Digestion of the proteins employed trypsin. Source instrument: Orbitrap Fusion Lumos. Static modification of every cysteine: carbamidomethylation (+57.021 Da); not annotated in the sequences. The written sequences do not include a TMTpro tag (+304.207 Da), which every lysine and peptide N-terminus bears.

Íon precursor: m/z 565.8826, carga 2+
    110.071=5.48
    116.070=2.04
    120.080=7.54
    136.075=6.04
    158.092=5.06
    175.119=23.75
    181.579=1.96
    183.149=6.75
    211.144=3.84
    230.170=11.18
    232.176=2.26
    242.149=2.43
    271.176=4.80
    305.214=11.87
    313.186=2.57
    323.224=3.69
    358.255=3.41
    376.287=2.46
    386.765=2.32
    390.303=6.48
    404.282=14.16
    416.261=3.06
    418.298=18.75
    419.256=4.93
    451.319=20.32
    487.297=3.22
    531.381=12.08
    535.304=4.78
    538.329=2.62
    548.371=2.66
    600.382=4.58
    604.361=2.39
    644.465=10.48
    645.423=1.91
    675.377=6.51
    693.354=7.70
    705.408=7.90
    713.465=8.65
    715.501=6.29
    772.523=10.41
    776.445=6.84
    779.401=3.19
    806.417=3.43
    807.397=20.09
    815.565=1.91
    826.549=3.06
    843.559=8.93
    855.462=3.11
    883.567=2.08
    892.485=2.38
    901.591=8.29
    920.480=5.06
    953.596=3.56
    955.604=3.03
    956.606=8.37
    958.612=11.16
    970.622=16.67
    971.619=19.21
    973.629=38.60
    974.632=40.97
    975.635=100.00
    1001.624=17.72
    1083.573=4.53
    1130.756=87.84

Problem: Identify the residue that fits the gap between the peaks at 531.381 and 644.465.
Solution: Gap 113.084: leucine or isoleucine (L/I), residue mass 113.084.

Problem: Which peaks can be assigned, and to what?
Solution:
y1: 175.119
y4: 416.261
y5: 487.297
y6: 600.382
y7: 713.465
b1: 418.298
b2: 531.381
b3: 644.465
b4: 715.501
b5: 772.523
b6: 843.559
y1-NH3: 158.092
y2-NH3: 271.176
a1: 390.303
a6: 815.565
precursor: 1130.756
whole tag: 305.214

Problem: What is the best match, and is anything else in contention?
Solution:
#1 LILAGALR, 99%

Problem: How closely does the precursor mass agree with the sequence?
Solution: Computed m/z 565.8827, giving -0.1 ppm error.

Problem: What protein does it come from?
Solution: Phosphatidylinositol-3,5-bisphosphate 3-phosphatase MTMR2 (Mtmr2, Q9Z2D1), residues 394 to 401; number of other genes with the same peptide: 1.